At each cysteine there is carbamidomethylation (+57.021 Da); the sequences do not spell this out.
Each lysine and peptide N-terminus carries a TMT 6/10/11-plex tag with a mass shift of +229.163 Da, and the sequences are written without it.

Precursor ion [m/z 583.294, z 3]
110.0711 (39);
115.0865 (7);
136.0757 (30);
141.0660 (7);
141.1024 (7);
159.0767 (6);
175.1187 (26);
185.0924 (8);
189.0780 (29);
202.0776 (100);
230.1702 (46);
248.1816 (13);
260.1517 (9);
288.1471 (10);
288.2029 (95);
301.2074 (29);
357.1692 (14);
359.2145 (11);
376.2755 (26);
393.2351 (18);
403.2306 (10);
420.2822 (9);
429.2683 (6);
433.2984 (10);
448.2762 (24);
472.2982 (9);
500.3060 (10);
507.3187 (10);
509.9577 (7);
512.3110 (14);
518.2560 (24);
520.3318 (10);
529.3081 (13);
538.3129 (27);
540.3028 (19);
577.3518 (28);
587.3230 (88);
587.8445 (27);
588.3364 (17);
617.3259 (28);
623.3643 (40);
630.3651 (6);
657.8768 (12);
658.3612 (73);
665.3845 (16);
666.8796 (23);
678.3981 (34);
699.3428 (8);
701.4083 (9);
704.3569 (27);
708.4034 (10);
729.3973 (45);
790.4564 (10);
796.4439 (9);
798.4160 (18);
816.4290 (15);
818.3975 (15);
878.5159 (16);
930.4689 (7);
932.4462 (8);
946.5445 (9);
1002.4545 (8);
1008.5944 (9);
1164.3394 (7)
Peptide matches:
1. ELDAASNNSVDDIR (confident)
Modified residues: only the fixed ones
Theoretical neutral mass: 1746.8587 Da
Share of listed intensity explained: 41%
Bond coverage: 13 of 13
Stretches of unproven order: none
Labelled peaks:
175.1187: y(1)
230.1702: tag ion
288.2029: y(2)
359.2145: b(1)
403.2306: y(3)
472.2982: b(2)
518.2560: y(4)
587.3230: b(3)
617.3259: y(5)
630.3651: a(4)
658.3612: b(4)
704.3569: y(6)
729.3973: b(5)
798.4160: b(6)-H2O
816.4290: b(6)
818.3975: y(7)
930.4689: b(7)
932.4462: y(8)
1002.4545: y(9)-NH3

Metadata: Derived from Chryseobacterium sp. P567. Recorded for this sample: strain: WX1; material: cells; time: 24 h; medium: doxycycline degradation medium. The digesting enzyme was trypsin. Instrument = Orbitrap Exploris 480; fragmentation = HCD.